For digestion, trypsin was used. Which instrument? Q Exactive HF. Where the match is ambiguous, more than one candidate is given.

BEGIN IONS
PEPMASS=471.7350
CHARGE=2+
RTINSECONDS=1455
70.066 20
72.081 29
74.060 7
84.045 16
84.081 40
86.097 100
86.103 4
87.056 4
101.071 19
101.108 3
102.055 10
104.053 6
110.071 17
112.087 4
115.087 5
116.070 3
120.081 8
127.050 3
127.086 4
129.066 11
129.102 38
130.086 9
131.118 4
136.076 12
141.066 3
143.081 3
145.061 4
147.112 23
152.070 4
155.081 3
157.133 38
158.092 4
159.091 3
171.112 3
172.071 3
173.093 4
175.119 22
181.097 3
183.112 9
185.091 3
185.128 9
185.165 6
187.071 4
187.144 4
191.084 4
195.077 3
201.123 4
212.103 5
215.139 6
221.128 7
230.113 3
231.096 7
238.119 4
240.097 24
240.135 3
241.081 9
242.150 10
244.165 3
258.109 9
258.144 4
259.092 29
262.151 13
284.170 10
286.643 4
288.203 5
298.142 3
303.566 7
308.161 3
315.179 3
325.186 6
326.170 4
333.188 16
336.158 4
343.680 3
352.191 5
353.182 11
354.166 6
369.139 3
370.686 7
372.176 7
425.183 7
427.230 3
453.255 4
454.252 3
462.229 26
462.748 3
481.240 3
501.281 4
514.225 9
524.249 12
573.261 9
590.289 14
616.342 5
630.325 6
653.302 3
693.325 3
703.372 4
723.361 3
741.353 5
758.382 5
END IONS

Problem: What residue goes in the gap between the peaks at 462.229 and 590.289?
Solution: That is a gap of 128.060, so it matches glutamine (Q) (residue mass 128.059).

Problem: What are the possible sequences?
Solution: (pyro)-QQLQEASR [0.99]

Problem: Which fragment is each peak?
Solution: y1 at 175.12, y2 at 262.15, y3 at 333.19, y4 at 462.23, y5 at 590.29, y6 at 703.37, y6^2 at 352.19, b2 at 240.10, b3 at 353.18, b4 at 481.24, y1-NH3 at 158.09, y3-H2O at 315.18, y5-NH3 at 573.26, y5-H2O^2 at 286.64, y6-NH3^2 at 343.68, b3-NH3 at 336.16, a1 at 84.05, a2 at 212.10, a3 at 325.19, immonium L/I at 86.10, immonium Q at 101.07, immonium E at 102.06, immonium R-NH3 at 112.09

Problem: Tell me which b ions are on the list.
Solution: b2, b3 and b4.